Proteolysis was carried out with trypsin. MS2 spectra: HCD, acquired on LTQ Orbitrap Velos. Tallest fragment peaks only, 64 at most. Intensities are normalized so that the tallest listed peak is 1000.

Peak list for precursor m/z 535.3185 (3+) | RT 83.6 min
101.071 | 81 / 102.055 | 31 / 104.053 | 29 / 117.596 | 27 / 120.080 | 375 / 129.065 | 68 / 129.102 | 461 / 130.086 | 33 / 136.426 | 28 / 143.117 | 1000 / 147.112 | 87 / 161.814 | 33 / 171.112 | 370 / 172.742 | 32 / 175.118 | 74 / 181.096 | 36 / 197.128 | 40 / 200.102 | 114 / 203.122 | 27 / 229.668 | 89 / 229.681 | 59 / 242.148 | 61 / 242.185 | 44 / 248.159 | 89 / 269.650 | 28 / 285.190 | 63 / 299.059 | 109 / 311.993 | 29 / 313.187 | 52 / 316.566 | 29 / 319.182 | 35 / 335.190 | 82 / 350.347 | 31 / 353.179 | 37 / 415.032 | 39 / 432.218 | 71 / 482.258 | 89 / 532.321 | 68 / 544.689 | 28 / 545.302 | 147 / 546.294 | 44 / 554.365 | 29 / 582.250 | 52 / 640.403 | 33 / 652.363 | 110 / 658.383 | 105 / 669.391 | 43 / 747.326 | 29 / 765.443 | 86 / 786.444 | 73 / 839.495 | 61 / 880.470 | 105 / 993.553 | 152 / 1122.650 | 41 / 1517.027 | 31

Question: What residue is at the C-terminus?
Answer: Lysine (K)

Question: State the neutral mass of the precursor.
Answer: 1602.934 Da. Working: subtract the proton mass 1.00728 from the m/z, then multiply by 3.

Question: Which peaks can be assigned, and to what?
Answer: AG-CO internal (101.071), imm. F (120.080), AG internal (129.065), y1-H2O+ (129.102), y1-NH3+ (130.086), a2+ (143.117), y1+ (147.112), b2+ (171.112), AGA internal (200.102), b3+ (242.148), LK internal (242.185), y2+ (248.159), LAGA internal (313.187), y3+ (335.190), y4+ (482.258), y6+ (652.363), y7+ (765.443), b9+ (839.495), y8+ (880.470), y9+ (993.553)

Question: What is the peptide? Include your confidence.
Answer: GLAGALKLDLGLFSTK
Probability correct: 0.99

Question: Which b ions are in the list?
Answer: b2, b3 and b9.

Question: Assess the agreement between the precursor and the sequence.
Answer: The expected m/z is 535.3188, making the error -0.5 ppm.

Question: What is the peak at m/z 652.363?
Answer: The peak at m/z 652.363 comes from y6+, that is, the last 6 residues (GLFSTK), charge 1+.

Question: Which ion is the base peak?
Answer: The ion a2+ gives the peak at m/z 143.117; it corresponds to the first 2 residues (GL), charge 1+, minus CO.